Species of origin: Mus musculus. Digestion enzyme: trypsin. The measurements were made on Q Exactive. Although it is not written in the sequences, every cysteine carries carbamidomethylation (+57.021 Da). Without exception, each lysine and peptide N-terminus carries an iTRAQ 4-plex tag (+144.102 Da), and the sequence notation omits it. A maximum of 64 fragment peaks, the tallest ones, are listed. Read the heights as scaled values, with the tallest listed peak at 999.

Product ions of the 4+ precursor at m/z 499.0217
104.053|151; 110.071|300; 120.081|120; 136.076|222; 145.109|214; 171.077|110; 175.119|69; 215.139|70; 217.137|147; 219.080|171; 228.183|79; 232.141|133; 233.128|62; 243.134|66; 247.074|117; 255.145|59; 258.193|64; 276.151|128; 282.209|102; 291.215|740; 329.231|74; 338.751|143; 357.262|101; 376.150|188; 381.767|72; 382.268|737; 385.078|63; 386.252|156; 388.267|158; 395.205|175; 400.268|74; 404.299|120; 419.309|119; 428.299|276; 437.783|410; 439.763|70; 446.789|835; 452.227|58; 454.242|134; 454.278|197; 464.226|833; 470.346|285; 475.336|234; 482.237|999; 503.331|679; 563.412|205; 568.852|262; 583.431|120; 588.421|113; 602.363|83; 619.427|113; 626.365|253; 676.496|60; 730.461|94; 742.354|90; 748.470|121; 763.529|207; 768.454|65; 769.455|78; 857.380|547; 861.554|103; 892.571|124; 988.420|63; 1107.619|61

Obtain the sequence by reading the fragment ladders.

The neutral mass calculated from the precursor m/z 499.0217 and charge 4+ is 1992.058 Da.

y series | from C-terminus | start H2O + H+ (19.018):
y1 291.215: +272.197 = K(+144.10)
y2 563.412: +272.197 = K(+144.10)
y3 676.496: +113.084 = L/I
y4 763.529: +87.033 = S
y5 892.571: +129.042 = E
What is left from the last y ion to MH+: 1100.49 = a gap, not read here

Reading the b ions from the N-terminus, with a proton (1.007) as the start:
b1 232.141: +231.134 = S with the terminal +144.10
b2 395.205: +163.064 = Y
b3 482.237: +87.032 = S
b5 742.354: +260.117 = possibly L/I + M(+15.99), or P + Y (order not shown)
b6 857.380: +115.026 = D
b7 988.420: +131.040 = M

From b 988.420, y 892.571 and the neutral mass: 113.08 = L/I

Result: SYS[260.117 Da]DMLESLKK, incomplete where a mass is shown. Each L may be isoleucine.

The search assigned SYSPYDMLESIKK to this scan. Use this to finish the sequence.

- PY: calculated 260.116, observed 260.117
Whole peptide: calculated 1992.060 Da, measured 1992.058.

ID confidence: 0.99
Peaks accounted for: 291.215 (y1+), 563.412 (y2+), 282.209 (y2++), 676.496 (y3+), 338.751 (y3++), 763.529 (y4+), 382.268 (y4++), 892.571 (y5+), 446.789 (y5++), 503.331 (y6++), 568.852 (y7++), 626.365 (y8++), 232.141 (b1+), 395.205 (b2+), 482.237 (b3+), 742.354 (b5+), 857.380 (b6+), 988.420 (b7+), 437.783 (y5-H2O++), 464.226 (b3-H2O+), 454.242 (a3+), 215.139 (int LE-CO), 219.080 (int DM-CO), 243.134 (int LE), 247.074 (int DM), 376.150 (int PYD), 602.363 (int ESIK), 104.053 (imm. M), 136.076 (imm. Y), 145.109 (whole tag)